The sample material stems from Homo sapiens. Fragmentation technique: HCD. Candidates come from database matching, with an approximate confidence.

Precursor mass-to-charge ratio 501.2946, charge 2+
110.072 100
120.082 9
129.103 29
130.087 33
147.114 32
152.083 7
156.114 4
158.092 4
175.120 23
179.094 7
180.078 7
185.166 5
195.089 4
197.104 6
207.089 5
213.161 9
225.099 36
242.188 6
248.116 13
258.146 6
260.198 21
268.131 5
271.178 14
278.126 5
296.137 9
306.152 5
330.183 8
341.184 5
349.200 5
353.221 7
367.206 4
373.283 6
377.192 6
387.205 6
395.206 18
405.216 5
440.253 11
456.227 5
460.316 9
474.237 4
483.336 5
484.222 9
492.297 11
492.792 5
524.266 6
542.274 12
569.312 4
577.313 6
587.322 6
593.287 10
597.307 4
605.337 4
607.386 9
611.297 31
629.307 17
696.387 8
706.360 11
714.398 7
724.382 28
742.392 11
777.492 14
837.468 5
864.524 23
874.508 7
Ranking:
1. HSAVFSLLK (confidence 0.99)
Modified residues: none
Molecular formula: C47H76N12O12
Theoretical neutral mass: 1000.5706 Da
Precursor mass error: +4.1 ppm
Share of listed intensity explained: 67%
Cleavages seen: 8 of 8
Source protein: Inhibin beta E chain (INHBE, P58166)
Assigned peaks:
y1+ +K	147.114
y2+ +L	260.198
y3+ +L	373.283
y4+ +S	460.316
y5+ +F	607.386
y7+ +AV	777.492
y8+ +S	864.524
b2+ +HS	225.099
b3+ +A	296.137
b4+ +V	395.206
b5+ +F	542.274
b6+ +S	629.307
b7+ +L	742.392
y1-H2O+	129.103
y1-NH3+	130.087
y2-H2O+	242.188
b2-H2O+	207.089
b3-H2O+	278.126
b4-H2O+	377.192
b5-H2O+	524.266
b6-H2O+	611.297
b6-H2O++	306.152
b7-H2O+	724.382
b8-H2O+	837.468
a2+	197.104
a7+	714.398
SAV internal	258.146
SAVF internal	405.216
immonium H	110.072
immonium F	120.082